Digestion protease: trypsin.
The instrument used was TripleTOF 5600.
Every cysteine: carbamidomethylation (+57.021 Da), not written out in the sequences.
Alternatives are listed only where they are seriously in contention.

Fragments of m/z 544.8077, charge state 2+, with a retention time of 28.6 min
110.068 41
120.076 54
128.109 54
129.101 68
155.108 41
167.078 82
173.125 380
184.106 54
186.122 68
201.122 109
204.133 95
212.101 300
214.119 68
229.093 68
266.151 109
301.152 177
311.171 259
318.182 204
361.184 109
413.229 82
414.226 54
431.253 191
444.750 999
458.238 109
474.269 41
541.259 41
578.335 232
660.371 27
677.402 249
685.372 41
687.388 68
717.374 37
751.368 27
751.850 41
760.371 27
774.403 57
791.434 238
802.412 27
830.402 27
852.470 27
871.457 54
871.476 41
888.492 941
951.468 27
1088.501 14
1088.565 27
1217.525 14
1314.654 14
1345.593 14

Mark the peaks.
204.133 = y(2) +GK | 318.182 = y(3) +N | 431.253 = y(4) +I | 578.335 = y(5) +F | 677.402 = y(6) +V | 791.434 = y(7) +N | 888.492 = y(8) +P | 444.750 = y(8)^2 | 201.122 = b(2) +TV | 129.101 = y(1)-H2O | 186.122 = y(2)-H2O | 301.152 = y(3)-NH3 | 660.371 = y(6)-NH3 | 774.403 = y(7)-NH3 | 871.476 = y(8)-NH3 | 173.125 = a(2) | 184.106 = internal-PN-CO | 212.101 = internal-PN | 214.119 = internal-NV | 311.171 = internal-VPN | 361.184 = internal-NVF | 458.238 = internal-PNVF | 474.269 = internal-NVFI

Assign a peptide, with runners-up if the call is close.
1. TVPNVFINGK	99%